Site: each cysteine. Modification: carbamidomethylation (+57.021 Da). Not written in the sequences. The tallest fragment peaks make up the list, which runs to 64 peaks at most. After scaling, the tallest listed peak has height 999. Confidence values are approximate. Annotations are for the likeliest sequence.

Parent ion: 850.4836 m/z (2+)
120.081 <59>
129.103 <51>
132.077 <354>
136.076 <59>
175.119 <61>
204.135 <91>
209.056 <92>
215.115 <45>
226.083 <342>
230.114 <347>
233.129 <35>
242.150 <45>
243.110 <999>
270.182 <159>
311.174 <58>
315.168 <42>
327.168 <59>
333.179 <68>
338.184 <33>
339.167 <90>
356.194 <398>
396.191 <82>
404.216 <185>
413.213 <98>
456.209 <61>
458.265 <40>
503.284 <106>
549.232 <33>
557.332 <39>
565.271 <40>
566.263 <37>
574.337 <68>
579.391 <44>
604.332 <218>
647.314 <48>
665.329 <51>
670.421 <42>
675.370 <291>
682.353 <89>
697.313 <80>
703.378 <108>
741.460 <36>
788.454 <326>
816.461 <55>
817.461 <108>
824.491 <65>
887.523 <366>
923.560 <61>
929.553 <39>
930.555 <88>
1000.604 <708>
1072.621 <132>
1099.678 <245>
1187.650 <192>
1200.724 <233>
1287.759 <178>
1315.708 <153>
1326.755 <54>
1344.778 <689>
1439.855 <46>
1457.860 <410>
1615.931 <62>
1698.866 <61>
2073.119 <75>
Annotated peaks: 204.135 -> y(2) | 333.179 -> y(3) | 404.216 -> y(4) | 503.284 -> y(5) | 604.332 -> y(6) | 675.370 -> y(7) | 788.454 -> y(8) | 887.523 -> y(9) | 1000.604 -> y(10) | 1099.678 -> y(11) | 1200.724 -> y(12) | 1287.759 -> y(13) | 1344.778 -> y(14) | 1457.860 -> y(15) | 243.110 -> b(2) | 356.194 -> b(3) | 413.213 -> b(4) | 129.103 -> y(1)-H2O | 315.168 -> y(3)-H2O | 1439.855 -> y(15)-H2O | 226.083 -> b(2)-NH3 | 338.184 -> b(3)-H2O | 339.167 -> b(3)-NH3 | 396.191 -> b(4)-NH3 | 682.353 -> b(7)-H2O | 215.115 -> a(2) | 242.150 -> QL internal
Candidates, best first:
#1 NQLGSTVIVLATVAEGK	0.99
Chemical formula: C74H130N20O25
Calculated monoisotopic mass: 1698.9516 Da
Explained intensity: 67%
Bond coverage: 14 of 16
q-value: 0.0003
Observed mass: 1698.953 Da
Residues whose order the peaks leave open: N1-Q2, G16-K17

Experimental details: Sample species: Enterobacter cloacae. Digestion was done with trypsin. For these measurements the instrument was Q Exactive Plus. Processing: isotope clusters collapsed and converted to charge 1; other peaks left as measured.